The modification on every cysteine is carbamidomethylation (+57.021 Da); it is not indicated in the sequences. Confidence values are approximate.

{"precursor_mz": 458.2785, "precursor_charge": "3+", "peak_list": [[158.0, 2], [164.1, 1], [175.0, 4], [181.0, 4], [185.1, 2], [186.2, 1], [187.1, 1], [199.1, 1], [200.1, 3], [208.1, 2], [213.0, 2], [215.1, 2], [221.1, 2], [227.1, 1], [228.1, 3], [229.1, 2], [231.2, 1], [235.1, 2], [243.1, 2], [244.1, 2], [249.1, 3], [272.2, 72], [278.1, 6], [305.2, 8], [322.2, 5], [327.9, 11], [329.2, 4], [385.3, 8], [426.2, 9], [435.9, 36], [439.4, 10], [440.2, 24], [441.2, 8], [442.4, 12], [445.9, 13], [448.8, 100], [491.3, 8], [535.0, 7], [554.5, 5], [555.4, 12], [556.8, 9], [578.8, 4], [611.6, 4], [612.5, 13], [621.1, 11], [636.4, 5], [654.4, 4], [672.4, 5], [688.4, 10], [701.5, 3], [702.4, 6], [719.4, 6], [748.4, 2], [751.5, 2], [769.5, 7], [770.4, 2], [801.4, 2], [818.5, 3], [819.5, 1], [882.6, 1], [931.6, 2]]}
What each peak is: 243.1 is b2-H2O, 305.2 is y3, 327.9 is y6^2, 385.3 is y7^2, 442.4 is y4, 491.3 is b4, 535.0 is b9^2, 555.4 is y5, 556.8 is y10^2, 621.1 is y11^2, 654.4 is y6, 701.5 is b6-H2O, 702.4 is b6-NH3, 719.4 is b6, 769.5 is y7, 770.4 is y7 13C, 818.5 is b7, 819.5 is b7 13C, 882.6 is y8
Best candidate: K[Label:2H(4)]QMVIDVLHPGK[Label:2H(4)] (prob. 0.99)
Modified residues: a SILAC label on K1 and a SILAC label on K12 | Molecular formula: C61H97[2H]8N17O16S | Monoisotopic mass: 1371.8148 Da | Precursor error: -0.8 ppm | Matched intensity: 24% | Cleavages seen: 8 of 11 | From protein: Small ribosomal subunit protein eS24 (RPS24, P62847) | Organism: Homo sapiens | Residues the ladder does not order: M3-V4, P10-K12

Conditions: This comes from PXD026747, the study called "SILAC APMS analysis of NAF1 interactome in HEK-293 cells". The specimen is from Homo sapiens. Affinity purification of GFP-tagged H/ACA RNP proteins (NAF1, NHP2, GAR1) from inducible HEK293 cells with SILAC labelling against control cells without the tagged protein. The aim is to map the interactome and the assembly intermediates of box H/ACA RNPs. Sample details: strain: Flp-In T-REx 293; material: cells; time: 3 h induction. The protease here was trypsin. The instrument was LTQ Orbitrap Elite. Fragment m/z values are accurate only to about 0.5.